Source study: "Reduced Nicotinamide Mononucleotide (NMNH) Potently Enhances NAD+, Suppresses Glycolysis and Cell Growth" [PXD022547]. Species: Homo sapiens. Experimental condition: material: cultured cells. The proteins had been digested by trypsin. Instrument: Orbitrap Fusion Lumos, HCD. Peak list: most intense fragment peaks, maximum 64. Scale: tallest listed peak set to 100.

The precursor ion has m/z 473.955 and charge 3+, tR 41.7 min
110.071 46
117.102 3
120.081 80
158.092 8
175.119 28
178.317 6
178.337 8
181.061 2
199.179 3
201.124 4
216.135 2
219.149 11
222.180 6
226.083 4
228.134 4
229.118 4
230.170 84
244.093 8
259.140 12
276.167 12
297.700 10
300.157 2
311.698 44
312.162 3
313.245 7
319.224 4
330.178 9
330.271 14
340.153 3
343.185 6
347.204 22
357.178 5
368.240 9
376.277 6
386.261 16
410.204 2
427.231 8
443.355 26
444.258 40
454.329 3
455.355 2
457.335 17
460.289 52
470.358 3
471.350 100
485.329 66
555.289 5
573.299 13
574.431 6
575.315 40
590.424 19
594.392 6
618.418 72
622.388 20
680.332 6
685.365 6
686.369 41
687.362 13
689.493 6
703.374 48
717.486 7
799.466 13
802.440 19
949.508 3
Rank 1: K(tmt)LFVQDLATR (0.98)
Share of listed intensity explained: 61% | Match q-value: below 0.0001 | From protein: Kinesin-1 heavy chain (KIF5B, P33176) | Measured neutral mass: 1418.843 Da | Order taken from the database: K1-L2
Identified fragments:
120.081 imm F
158.092 y1-NH3
175.119 y1
201.124 int(DL-CO)
228.134 int(VQ)
229.118 int(DL)
230.170 intact tag
244.093 int(QD)
259.140 y2-NH3
276.167 y2
300.157 int(DLA)
330.178 y3-NH3
330.271 a1
343.185 y6-H2O^2
347.204 y3
357.178 int(QDL)
443.355 a2
460.289 y4
471.350 b2
575.315 y5
590.424 a3
618.418 b3
685.365 y6-H2O
689.493 a4
703.374 y6
717.486 b4
802.440 y7
949.508 y8